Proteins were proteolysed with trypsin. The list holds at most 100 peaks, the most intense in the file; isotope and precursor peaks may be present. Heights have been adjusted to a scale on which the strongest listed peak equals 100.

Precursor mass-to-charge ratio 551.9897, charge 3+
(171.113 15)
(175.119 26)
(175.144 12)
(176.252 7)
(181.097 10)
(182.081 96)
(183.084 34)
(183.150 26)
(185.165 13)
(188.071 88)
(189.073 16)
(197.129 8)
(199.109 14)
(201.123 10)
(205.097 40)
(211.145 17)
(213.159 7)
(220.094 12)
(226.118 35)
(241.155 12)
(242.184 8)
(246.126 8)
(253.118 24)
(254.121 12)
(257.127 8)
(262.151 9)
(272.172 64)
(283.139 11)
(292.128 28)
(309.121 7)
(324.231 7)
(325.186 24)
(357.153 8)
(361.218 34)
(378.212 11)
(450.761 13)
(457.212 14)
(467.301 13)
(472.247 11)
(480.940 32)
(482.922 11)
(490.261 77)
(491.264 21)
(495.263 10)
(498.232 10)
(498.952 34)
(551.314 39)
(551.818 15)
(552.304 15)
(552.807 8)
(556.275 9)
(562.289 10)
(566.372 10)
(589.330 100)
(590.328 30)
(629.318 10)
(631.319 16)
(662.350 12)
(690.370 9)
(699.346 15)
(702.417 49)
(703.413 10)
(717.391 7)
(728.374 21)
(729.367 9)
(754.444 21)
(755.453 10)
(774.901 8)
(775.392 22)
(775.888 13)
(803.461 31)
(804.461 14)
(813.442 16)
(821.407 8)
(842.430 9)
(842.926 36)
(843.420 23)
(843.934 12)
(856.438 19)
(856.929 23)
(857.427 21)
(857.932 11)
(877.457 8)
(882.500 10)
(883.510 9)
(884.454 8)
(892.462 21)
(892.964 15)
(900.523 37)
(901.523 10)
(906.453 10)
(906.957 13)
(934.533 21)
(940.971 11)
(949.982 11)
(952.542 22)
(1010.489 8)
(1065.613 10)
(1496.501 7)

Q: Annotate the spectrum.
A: 175.12 -> y1; 262.15 -> y2; 361.22 -> y3; 490.26 -> y4; 589.33 -> y5; 702.42 -> y6; 803.46 -> y7; 900.52 -> y8; 450.76 -> y8^2; 242.18 -> b2; 467.30 -> b4; 566.37 -> b5; 754.44 -> b7; 952.54 -> b9; 472.25 -> y4-18; 882.50 -> y8-18; 934.53 -> b9-18; 325.19 -> int PQV; 491.26 -> y4 M+1; 590.33 -> y5 M+1; 755.45 -> b7 M+1; 804.46 -> y7 M+1; 883.51 -> y8-18 M+1; 901.52 -> y8 M+1

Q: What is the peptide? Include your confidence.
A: KLPQVSTPTLVEVSR (confidence 0.99)

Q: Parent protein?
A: Albumin (ALB, M3YD14, Mustela putorius), residues 438 to 452.

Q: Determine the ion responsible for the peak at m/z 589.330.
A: What appears at m/z 589.330 is y5, namely the last 5 residues (VEVSR), charge 1+.

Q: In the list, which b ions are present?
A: b2, b4, b5, b7 and b9.

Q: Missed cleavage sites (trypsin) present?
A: 1: after K1.